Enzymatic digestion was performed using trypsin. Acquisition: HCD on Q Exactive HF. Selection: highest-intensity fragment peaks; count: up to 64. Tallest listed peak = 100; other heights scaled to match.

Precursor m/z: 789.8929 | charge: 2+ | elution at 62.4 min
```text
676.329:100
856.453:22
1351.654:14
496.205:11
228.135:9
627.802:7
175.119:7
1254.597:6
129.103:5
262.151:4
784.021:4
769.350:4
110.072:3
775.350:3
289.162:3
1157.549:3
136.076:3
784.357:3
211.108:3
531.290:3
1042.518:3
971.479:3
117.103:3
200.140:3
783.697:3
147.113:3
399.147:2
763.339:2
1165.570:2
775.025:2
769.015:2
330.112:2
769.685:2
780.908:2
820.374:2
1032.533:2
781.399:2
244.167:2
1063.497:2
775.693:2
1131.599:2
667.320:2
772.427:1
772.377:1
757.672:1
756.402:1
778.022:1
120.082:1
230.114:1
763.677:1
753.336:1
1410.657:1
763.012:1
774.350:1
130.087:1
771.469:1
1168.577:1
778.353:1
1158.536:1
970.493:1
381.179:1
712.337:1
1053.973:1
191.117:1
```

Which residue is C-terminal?
Arginine [R].

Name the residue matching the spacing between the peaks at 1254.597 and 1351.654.
Here the gap is 97.057, a match for proline (P) with its residue mass of 97.053.

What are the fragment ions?
y1 +R = 175.119, y2 +N = 289.162, y4 +IE = 531.290, y7 +PVE = 856.453, y8 +D = 971.479, y9 +A = 1042.518, y10 +D = 1157.549, y11 +P = 1254.597, y11²⁺ = 627.802, y12 +P = 1351.654, y12²⁺ = 676.329, b2 +VQ = 228.135, y12-H2O²⁺ = 667.320, b2-NH3 = 211.108, a2 = 200.140, PPDA internal = 381.179, PPDAD internal = 496.205

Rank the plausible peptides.
VQPPDADPVEIENR
Certainty: 0.99

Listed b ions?
b2.